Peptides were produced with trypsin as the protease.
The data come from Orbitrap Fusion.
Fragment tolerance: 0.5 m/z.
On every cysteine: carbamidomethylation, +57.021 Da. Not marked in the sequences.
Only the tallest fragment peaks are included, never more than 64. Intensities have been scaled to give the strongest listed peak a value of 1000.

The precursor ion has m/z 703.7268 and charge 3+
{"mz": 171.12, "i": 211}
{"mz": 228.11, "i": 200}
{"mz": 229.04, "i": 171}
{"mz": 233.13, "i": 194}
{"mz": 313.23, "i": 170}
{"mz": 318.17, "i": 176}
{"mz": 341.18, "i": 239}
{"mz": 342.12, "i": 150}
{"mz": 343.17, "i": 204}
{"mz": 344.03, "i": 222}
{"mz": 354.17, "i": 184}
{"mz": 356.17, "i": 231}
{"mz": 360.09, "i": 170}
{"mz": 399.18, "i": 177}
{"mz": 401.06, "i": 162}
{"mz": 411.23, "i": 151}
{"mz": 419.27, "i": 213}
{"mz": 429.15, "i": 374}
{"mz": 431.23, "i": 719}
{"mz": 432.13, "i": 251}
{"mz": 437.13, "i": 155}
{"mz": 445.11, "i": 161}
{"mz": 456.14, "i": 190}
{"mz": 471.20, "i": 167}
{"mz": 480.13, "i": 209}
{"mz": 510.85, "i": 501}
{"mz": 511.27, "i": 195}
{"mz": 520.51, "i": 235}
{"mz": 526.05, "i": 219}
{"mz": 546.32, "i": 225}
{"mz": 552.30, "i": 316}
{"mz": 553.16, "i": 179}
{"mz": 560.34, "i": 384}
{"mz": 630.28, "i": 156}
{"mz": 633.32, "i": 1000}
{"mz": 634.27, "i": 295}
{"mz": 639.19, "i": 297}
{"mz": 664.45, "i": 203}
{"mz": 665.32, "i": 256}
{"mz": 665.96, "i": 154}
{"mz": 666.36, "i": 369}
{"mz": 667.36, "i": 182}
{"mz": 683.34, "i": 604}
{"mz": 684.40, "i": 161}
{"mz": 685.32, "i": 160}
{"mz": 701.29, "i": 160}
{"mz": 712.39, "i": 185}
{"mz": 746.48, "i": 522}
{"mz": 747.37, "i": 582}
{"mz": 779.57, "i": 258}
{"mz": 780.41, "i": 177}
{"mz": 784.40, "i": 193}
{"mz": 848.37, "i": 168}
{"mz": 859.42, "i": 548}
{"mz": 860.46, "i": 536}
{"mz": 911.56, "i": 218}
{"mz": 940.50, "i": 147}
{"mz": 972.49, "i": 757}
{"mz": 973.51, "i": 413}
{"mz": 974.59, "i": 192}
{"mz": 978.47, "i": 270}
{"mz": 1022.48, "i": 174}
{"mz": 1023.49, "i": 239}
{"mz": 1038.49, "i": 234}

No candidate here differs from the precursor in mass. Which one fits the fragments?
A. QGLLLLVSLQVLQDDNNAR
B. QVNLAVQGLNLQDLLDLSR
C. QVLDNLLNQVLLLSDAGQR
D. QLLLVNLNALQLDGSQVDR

Chosen: C (QVLDNLLNQVLLLSDAGQR). For the b and y ions, the match counts are 1 for A, 4 for B, 12 for C and 1 for D.

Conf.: confident, 99%
Annotation:
mz,ion
228.11,b2
313.23,a3
341.18,b3
343.17,y3-NH3
360.09,y3
431.23,y4
432.13,y4 13C
456.14,b4
510.85,b9-H2O++
546.32,y5
552.30,b5-H2O
560.34,b10-H2O++
633.32,y6
634.27,y6 13C
665.32,b6-H2O
666.36,b6-NH3
667.36,b6-NH3 13C
683.34,b6
684.40,b6 13C
746.48,y7
859.42,y8
972.49,y9
973.51,y9 13C
1038.49,b9